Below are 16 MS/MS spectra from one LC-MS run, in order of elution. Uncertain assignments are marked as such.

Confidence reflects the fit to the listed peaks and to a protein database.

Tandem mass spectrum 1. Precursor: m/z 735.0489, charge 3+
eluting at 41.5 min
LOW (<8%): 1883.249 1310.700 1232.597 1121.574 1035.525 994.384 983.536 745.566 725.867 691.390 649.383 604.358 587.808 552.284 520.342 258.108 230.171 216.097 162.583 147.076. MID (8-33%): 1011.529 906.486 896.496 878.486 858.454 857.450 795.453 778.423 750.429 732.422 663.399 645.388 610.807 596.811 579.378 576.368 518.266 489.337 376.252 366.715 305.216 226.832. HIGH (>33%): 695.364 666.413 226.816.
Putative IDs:
1. [+304.2071]-AISSSQENAS[+27.9949]TESK[+304.2071]Q (toss-up, 45%)
2. [+304.2071]-AISSS[+27.9949]QENASTESK[+304.2071]Q (long shot, 15%)
Peak identities (first sequence): y1 147.08, cleaved tag 305.22, b1 376.25, b2 489.34, b3 576.37, y2 579.38, b4-H2O 645.39, y3-NH3 649.38, b4 663.40, y3 666.41, b5-H2O 732.42, b5 750.43, y4-NH3 778.42, y4 795.45, b6 878.49, y5 896.50, y6 1011.53, b8 1121.57

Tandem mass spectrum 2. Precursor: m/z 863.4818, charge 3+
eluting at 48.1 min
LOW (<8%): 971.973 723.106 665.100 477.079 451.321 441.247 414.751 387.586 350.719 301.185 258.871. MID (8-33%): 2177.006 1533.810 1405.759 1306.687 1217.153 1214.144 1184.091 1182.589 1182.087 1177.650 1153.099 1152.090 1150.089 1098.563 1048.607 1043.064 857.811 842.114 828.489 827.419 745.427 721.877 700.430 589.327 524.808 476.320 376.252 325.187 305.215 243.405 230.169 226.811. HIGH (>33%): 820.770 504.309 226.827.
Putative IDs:
1. [+304.2071]-AQPVQVQQVEEPK[+304.2071]ENTR (near certain, 99%)
Peak identities: cleaved tag 305.22, internal-QPV 325.19, b1 376.25, a2 476.32, b2 504.31, y6²⁺ 524.81, y7²⁺ 589.33, b4 700.43, b5 828.49, parent-NH3³⁺ 857.81, y15²⁺ 1043.06, y6 1048.61, y7 1177.65, y8 1306.69, y9 1405.76, y10 1533.81

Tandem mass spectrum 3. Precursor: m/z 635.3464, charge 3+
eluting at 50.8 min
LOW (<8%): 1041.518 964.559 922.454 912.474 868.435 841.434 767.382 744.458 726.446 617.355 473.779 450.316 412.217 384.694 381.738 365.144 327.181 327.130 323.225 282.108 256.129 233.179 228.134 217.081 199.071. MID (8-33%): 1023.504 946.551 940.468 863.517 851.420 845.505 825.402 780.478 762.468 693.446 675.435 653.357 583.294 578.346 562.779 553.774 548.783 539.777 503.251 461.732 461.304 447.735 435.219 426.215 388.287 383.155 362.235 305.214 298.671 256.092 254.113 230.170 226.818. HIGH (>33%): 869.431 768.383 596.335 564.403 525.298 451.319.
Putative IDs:
1. [+304.2071]-GYAGDTATT[-18.0106]SEIK[+304.2071] (toss-up, 45%)
2. [+304.2071]-GYAGDTATTS[-18.0106]EIK[+304.2071] (toss-up, 40%)
Peak identities (first sequence): internal-DT-H2O 199.07, internal-DT 217.08, internal-ATT[-18.0106] 256.13, cleaved tag 305.21, b1 362.24, y4-H2O²⁺ 381.74, y1 451.32, y6-H2O²⁺ 473.78, b2 525.30, y2 564.40, b3 596.34, b4 653.36, y3-H2O 675.44, y3 693.45, y4-H2O 762.47, b5 768.38, y4 780.48, a6 841.43, y5-H2O 845.51, b6-H2O 851.42, y5 863.52, b6 869.43, a7 912.47, b7-H2O 922.45, b7 940.47, y6-H2O 946.55, y6 964.56, b8-H2O 1023.50, b8 1041.52

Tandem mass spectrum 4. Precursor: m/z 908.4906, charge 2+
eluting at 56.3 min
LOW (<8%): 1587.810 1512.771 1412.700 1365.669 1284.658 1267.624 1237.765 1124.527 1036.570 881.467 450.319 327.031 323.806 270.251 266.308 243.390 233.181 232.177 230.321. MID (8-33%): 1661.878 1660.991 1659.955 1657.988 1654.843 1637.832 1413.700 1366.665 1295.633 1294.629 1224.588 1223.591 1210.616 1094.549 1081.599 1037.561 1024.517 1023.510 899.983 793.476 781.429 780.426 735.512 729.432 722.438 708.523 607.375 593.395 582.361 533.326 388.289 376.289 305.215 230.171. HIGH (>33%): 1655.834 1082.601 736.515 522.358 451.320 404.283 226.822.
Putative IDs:
1. [+304.2071]-VEGW[+3.9949]ENAEAAK[+304.2071] (very likely, 90%)
Peak identities: cleaved tag 305.22, a1 376.29, b1 404.28, y1 451.32, y2 522.36, b2 533.33, y3 593.40, y4 722.44, b4 780.43, y5 793.48, parent-NH3²⁺ 899.98, b6 1023.51, y7 1036.57, b7 1094.55, b8 1223.59, b8 isotope 1224.59, b9 1294.63, b10 1365.67, y10 1412.70

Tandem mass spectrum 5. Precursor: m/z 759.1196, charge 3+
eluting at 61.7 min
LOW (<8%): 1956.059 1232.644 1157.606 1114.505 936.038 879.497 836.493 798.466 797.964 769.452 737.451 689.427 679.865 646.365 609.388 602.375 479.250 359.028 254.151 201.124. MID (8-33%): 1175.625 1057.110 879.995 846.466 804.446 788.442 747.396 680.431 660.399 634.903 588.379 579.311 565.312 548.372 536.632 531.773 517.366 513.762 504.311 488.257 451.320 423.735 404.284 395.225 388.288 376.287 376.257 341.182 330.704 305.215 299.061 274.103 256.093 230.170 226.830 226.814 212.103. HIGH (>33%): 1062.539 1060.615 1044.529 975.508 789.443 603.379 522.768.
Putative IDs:
1. [+304.2071]-VLYGPGDK[+304.2071]FTHK[+304.2071] selected as M+1 (near certain, 99%)
Peak identities: internal-GPG 212.10, cleaved tag 305.22, a1 376.29, b1 404.28, y1 451.32, b2 517.37, y2 588.38, y5²⁺ 634.90, b3 680.43, y3 689.43, b4 737.45, y8²⁺ 769.45, y9-NH3²⁺ 789.44, y9²⁺ 797.96, y9²⁺ isotope 798.47, y4 836.49, y10²⁺ 879.50, y10²⁺ isotope 880.00, y11²⁺ 936.04

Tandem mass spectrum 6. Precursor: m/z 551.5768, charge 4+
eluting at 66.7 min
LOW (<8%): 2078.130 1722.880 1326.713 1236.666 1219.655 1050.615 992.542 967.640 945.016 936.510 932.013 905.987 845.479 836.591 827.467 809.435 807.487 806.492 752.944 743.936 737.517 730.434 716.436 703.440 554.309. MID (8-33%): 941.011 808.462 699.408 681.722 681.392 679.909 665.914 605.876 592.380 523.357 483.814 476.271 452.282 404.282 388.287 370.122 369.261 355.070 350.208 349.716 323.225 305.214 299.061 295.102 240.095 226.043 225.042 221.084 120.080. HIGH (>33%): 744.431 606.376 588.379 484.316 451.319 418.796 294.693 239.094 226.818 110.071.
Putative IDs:
1. [+304.2071]-K[+304.2071]VMPFFEQHK[+304.2071] (near certain, 99%)
Peak identities: imm(H) 110.07, imm(F) 120.08, y2²⁺ 294.69, cleaved tag 305.21, y3-NH3²⁺ 350.21, b1²⁺ 369.26, b2²⁺ 418.80, y1 451.32, b3²⁺ 484.32, y2 588.38, b5²⁺ 606.38, b6²⁺ 679.91, y3-NH3 699.41, y3 716.44, b1 737.52, b7²⁺ 744.43, b8²⁺ 808.46, y4-H2O 827.47, b2 836.59, y4 845.48, y5 992.54, y7 1236.67

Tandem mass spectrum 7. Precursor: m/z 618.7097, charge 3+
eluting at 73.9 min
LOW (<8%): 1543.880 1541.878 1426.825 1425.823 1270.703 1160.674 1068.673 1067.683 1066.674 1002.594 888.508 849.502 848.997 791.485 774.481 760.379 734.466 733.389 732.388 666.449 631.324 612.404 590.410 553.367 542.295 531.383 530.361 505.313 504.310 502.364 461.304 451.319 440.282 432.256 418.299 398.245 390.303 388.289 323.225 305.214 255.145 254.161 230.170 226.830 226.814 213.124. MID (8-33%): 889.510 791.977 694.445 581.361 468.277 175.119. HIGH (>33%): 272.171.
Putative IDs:
1. [+304.2071]-YIIPK[+304.2071]PFDPR (near certain, 99%)
Peak identities: y1 175.12, y2-H2O 254.16, y2-NH3 255.15, y2 272.17, cleaved tag 305.21, a1 440.28, b1 468.28, internal-PK[+304.2071]-CO 502.36, internal-PK[+304.2071] 530.36, a2 553.37, b2 581.36, b5²⁺ 612.40, y5 631.32, a3 666.45, b3 694.45, b7²⁺ 734.47, internal-PK[+304.2071]PF 774.48, b8²⁺ 791.98, internal-PK[+304.2071]PFD 889.51, y7 1160.67

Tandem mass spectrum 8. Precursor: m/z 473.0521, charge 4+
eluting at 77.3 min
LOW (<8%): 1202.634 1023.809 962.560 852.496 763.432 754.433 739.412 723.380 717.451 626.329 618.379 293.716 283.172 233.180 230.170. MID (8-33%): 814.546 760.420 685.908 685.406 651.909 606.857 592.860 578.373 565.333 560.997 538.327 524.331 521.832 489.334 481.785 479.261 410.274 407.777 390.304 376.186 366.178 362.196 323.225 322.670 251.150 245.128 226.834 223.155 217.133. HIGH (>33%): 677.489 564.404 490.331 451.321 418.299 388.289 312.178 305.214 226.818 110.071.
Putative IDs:
1. K[+304.2071]GPFIDLHLLK[+304.2071] (very likely, 90%)
2. [+304.2071]-KGPFIDLHLLK[+304.2071] (long shot, 5%)
Peak identities (first sequence): imm(H) 110.07, internal-PF-CO 217.13, internal-LH-CO 223.16, internal-PF 245.13, internal-LH 251.15, cleaved tag 305.21, internal-DLH 366.18, internal-FID 376.19, y4²⁺ 407.78, y1 451.32, internal-IDLH 479.26, b6²⁺ 481.79, b2 490.33, y6²⁺ 521.83, b7²⁺ 538.33, y2 564.40, y7²⁺ 578.37, b8²⁺ 606.86, y8²⁺ 651.91, y3 677.49, internal-PFIDLH 723.38, y4 814.55, b6 962.56

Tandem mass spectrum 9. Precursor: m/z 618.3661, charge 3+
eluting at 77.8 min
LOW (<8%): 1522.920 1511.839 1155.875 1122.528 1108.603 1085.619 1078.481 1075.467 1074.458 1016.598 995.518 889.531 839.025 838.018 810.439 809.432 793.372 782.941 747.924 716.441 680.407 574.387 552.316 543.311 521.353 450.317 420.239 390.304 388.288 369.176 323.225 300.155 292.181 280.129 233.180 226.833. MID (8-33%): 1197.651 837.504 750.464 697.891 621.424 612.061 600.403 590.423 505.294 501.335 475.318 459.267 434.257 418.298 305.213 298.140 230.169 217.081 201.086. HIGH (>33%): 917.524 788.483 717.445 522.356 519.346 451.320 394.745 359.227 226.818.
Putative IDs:
1. [+304.2071]-Q[+0.9840]AIVAEVSEVAK[+304.2071] (near certain, 99%)
Peak identities: internal-AE 201.09, internal-SE 217.08, internal-VAE 300.16, cleaved tag 305.21, b1 434.26, y1 451.32, b2 505.29, y2 522.36, y3 621.42, b4 717.45, y4 750.46, b5 788.48, y5 837.50, a6 889.53, b6 917.52, b7 1016.60, b8-H2O 1085.62

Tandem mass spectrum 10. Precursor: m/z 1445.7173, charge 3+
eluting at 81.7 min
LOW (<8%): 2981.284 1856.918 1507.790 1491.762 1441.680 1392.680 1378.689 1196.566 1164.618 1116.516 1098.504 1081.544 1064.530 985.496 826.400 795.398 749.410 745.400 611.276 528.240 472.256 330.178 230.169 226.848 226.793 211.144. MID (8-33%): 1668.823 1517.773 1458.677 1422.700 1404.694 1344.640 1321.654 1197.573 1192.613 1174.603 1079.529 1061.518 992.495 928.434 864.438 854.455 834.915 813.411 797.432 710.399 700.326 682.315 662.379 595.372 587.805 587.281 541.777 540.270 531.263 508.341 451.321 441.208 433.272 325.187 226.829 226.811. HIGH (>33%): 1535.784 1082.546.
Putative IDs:
1. [+304.2071]-QTQSDQSIETLP[+15.9949]TGGQSTAIDSTPLNFDPMGSDSGK[+304.2071] (very likely, 90%)
Peak identities: internal-PL 211.14, internal-PLN 325.19, b1 433.27, y1 451.32, internal-PLNF 472.26, y2 508.34, y8²⁺ 541.78, internal-PLNFD 587.28, y3 595.37, b3 662.38, y4 710.40, b4 749.41, y5 797.43, y13-NH3²⁺ 826.40, y13²⁺ 834.92, y6 854.46, b5 864.44, y7 985.50, b6 992.50, b7-H2O 1061.52, y8-H2O 1064.53, b7 1079.53, y8 1082.55, a8 1164.62, b8-H2O 1174.60, b8 1192.61, y9 1197.57, b9 1321.65, y10 1344.64, b10-H2O 1404.69, b10 1422.70, y11 1458.68, a11 1507.79, b11-H2O 1517.77, b11 1535.78, y13 1668.82

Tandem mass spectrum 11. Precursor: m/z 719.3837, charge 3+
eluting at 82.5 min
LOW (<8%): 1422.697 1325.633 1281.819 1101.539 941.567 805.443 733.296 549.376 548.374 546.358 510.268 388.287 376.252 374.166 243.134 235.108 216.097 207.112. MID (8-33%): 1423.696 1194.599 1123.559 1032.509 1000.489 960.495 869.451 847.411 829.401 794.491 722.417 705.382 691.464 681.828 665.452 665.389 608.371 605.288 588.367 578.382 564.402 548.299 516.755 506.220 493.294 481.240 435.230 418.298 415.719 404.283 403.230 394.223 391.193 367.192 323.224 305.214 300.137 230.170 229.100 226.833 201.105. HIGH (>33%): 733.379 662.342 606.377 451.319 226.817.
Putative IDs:
1. [+304.2071]-W[+3.9949]LGGM[+15.9949]MTNFETIK[+304.2071] (very likely, 85%)
Peak identities: cleaved tag 305.21, y1 451.32, y2 564.40, b2 608.37, b3 665.39, y3 665.45, b4 722.42, y4 794.49, b5 869.45, y5 941.57, b6 1000.49, b7 1101.54

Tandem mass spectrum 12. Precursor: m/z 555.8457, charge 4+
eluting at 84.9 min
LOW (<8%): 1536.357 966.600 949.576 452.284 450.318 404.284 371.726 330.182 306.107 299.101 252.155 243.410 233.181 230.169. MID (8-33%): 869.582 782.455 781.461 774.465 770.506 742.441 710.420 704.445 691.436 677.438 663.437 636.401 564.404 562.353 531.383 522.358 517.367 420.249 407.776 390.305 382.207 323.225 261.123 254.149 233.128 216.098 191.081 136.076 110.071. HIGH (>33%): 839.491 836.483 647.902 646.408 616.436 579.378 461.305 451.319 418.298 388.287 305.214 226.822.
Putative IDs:
1. [+304.2071]-ILDW[+3.9949]IK[+304.2071]PYQK[+304.2071] (very likely, 90%)
Peak identities: imm(Y) 136.08, cleaved tag 305.21, y3²⁺ 371.73, a1 390.31, b1 418.30, y4²⁺ 420.25, y1 451.32, b2 531.38, y2-NH3 562.35, y2 579.38, y5²⁺ 636.40, b3 646.41, b6²⁺ 691.44, y3 742.44, b4 836.48, y4 839.49

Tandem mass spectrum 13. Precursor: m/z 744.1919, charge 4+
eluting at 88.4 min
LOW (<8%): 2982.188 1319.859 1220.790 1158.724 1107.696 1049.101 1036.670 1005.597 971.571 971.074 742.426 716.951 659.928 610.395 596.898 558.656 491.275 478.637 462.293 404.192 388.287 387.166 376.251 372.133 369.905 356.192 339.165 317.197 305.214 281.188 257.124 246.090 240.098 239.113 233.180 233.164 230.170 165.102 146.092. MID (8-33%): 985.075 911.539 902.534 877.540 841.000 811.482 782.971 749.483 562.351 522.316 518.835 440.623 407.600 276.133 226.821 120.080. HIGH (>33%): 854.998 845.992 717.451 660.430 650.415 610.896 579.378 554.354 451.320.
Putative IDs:
1. [+304.2071]-ADK[+304.2071]IAIVNMGSLFQQVAQK[+304.2071] (near certain, 99%)
Peak identities: imm(F) 120.08, internal-NM 246.09, internal-QQ 257.12, internal-FQ 276.13, cleaved tag 305.21, y3-NH3²⁺ 317.20, internal-QQV 356.19, b1 376.25, internal-FQQ 404.19, y1 451.32, b3²⁺ 462.29, b2 491.28, b4²⁺ 518.84, b5²⁺ 554.35, y2-NH3 562.35, y2 579.38, b6²⁺ 610.90, y3 650.42, b7²⁺ 660.43, b8²⁺ 717.45, y4 749.48, b9²⁺ 782.97, b10²⁺ 811.48, b11-H2O²⁺ 845.99, b11²⁺ 855.00, y5 877.54, b12-H2O²⁺ 902.53, b12²⁺ 911.54, b13²⁺ 985.08, y6 1005.60, b4 1036.67, b14²⁺ 1049.10, b5 1107.70, b6 1220.79, b7 1319.86

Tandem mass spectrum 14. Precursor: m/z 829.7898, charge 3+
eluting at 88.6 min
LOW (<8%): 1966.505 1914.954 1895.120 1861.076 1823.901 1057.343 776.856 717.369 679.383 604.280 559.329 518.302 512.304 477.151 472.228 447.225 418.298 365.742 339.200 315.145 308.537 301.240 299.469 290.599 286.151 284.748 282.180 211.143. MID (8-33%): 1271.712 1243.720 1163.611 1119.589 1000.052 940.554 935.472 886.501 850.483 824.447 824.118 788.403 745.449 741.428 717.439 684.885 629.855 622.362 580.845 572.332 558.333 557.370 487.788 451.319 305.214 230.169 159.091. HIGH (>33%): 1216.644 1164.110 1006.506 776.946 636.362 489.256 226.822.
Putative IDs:
1. [+304.2071]-LRPQTGWQPLAFALDWQR (near certain, 99%)
Peak identities: imm(W) 159.09, internal-PL 211.14, internal-PLA 282.18, y2-NH3 286.15, cleaved tag 305.21, internal-WQ 315.15, internal-QPL 339.20, b1 418.30, internal-FALD 447.23, y3-NH3 472.23, y3 489.26, b2-NH3 557.37, b7²⁺ 572.33, y4 604.28, b8²⁺ 636.36, b9²⁺ 684.89, y5 717.37, b10²⁺ 741.43, b11²⁺ 776.95, y6 788.40, parent-NH3³⁺ 824.12, parent-NH3³⁺ isotope 824.45, b12²⁺ 850.48, y7 935.47, b6-NH3 940.55, b15²⁺ 1000.05, y8 1006.51, y9 1119.59, y10 1216.64, a8 1243.72, b8 1271.71

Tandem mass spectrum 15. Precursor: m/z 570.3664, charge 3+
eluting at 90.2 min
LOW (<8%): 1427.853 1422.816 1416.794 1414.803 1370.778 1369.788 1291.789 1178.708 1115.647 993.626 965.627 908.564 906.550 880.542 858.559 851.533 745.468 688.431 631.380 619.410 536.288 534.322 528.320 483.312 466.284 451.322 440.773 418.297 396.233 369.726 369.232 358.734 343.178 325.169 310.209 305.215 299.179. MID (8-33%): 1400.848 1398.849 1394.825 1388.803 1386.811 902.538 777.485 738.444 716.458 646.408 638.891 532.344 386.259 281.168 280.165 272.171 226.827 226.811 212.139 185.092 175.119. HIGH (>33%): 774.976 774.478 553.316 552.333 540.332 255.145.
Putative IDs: unassigned

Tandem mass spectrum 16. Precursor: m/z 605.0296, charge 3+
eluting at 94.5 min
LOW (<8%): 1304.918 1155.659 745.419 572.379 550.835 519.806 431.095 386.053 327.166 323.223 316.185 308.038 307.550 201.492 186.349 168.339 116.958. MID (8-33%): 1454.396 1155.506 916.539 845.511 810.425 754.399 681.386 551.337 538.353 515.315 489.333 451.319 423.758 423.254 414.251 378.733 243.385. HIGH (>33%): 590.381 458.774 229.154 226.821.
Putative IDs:
1. [+304.2071]-ALTPSAALAAVVGASPL (very likely, 90%)
Peak identities: y2 229.15, y3 316.19, internal-PSAA 327.17, b2 489.33, b3 590.38, b7 916.54

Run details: The digesting enzyme was trypsin. MS instrument: Orbitrap Fusion Lumos.